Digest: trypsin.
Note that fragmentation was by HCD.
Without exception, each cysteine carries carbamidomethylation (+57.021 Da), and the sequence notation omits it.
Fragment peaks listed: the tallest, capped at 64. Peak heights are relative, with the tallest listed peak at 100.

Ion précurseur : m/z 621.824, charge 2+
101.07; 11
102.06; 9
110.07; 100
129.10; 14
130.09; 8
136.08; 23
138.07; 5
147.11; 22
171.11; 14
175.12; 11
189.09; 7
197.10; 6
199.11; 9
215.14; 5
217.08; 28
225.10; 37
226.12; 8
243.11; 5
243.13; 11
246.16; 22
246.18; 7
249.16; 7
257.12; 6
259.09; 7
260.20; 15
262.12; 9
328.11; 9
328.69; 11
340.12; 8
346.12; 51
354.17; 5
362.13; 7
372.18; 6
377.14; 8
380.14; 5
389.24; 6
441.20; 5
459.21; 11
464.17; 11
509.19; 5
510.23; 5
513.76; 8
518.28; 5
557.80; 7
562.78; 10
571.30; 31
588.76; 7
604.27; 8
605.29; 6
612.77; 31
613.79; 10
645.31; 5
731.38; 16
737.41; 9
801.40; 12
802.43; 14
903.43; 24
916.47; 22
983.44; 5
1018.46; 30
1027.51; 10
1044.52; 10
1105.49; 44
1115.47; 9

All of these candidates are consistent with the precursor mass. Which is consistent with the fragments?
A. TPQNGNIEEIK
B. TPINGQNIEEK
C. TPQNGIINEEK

TPQNGNIEEIK, candidate A.

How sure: 90%
Fragment assignments:
571.30	y10++
916.47	y8
147.11	y1
260.20	y2
171.11	a2
802.43	y7
129.10	y1-H2O
101.07	imm(Q)
562.78	y10-NH3++
1027.51	y9-NH3
1044.52	y9
199.11	b2
102.06	imm(E)
130.09	y1-NH3
513.76	y9-H2O++
389.24	y3
372.18	internal IEE
354.17	internal IEE-H2O
518.28	y4
983.44	b9
441.20	b4